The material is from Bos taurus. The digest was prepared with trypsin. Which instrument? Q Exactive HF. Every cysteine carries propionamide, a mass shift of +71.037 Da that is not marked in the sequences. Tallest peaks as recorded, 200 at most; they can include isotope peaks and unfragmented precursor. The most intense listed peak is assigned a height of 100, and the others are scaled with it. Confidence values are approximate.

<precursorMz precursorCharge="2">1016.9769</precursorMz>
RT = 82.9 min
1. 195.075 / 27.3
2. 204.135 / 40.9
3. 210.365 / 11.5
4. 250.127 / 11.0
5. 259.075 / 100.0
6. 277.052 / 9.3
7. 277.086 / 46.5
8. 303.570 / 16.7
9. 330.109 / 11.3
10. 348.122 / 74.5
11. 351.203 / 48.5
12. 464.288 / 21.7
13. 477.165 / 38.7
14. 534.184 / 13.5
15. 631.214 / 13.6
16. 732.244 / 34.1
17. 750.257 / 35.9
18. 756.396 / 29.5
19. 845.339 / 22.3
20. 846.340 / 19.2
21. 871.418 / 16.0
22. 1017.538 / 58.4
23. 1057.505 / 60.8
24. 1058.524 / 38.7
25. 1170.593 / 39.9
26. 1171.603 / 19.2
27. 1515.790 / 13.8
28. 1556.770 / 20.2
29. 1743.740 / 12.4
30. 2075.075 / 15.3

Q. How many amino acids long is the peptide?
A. Residues: 18.

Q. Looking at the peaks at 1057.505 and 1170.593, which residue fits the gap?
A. Measured gap 113.088 versus residue mass 113.084: a match to leucine or isoleucine (L/I).

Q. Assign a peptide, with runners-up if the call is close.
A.
1. [Acetyl]-SM[Oxidation]AEGDTLISVDYEIFGK | 99%

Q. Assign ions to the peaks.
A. 259.08 [b2-H2O+], 348.12 [b3+], 1057.51 [y9+], 351.20 [y3+], 277.09 [b2+], 204.14 [y2+], 1170.59 [y10+], 477.17 [b4+], 750.26 [b7+], 732.24 [b7-H2O+], 756.40 [y6+], 845.34 [b8-H2O+], 464.29 [y4+], 1556.77 [y14+], 846.34 [b8-H2O+ iso1], 1171.60 [y10+ iso1], 871.42 [y7+], 631.21 [b6-H2O+], 534.18 [b5+], 330.11 [b3-H2O+]

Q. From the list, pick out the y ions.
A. y2, y3, y4, y6, y7, y9, y10 and y14.

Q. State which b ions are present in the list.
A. b2, b3, b4, b5 and b7.

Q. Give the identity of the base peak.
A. The signal at m/z 259.075 corresponds to b2-H2O+, namely the first 2 residues (SM), charge 1+ after loss of water.